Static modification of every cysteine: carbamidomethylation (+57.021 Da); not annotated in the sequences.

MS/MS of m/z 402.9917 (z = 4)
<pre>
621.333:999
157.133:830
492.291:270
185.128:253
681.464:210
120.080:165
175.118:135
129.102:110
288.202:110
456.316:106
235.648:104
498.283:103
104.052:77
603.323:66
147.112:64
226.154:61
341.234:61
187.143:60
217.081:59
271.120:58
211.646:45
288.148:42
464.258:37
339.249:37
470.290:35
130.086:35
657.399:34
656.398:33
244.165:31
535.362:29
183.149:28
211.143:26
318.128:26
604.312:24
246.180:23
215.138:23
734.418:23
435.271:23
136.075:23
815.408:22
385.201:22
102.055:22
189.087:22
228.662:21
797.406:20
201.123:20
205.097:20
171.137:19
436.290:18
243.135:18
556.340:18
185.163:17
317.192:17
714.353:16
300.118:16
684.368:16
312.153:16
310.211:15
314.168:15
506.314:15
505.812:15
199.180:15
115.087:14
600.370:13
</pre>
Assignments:
- y(1) +K, 147.112
- y(2) +V, 246.180
- y(4) +PL, 456.316
- y(4)++, 228.662
- y(6) +PK, 681.464
- y(6)++, 341.234
- y(9)++ +DTI, 505.812
- y(10)++ +T, 556.340
- b(2) +MR, 288.148
- b(3) +P, 385.201
- b(4) +I, 498.283
- b(6) +TD, 714.353
- b(7) +T, 815.408
- y(1)-H2O, 129.102
- y(1)-NH3, 130.086
- b(2)-NH3, 271.120
- a(4), 470.290
- imm M, 104.052
- y(9)++ 13C, 506.314
Candidate: MRPITDTIPKPLVK
Confidence in the match: confident
Other contenders: nothing close
Chemical formula: C73H129N19O19S
Bonds covered: 10 of 13
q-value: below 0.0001
Measured neutral mass: 1607.938 Da

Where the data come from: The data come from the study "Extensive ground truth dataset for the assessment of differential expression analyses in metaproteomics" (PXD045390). The digest was prepared with trypsin. The mass spectrometer used was Orbitrap Exploris 480, with HCD as the fragmentation method.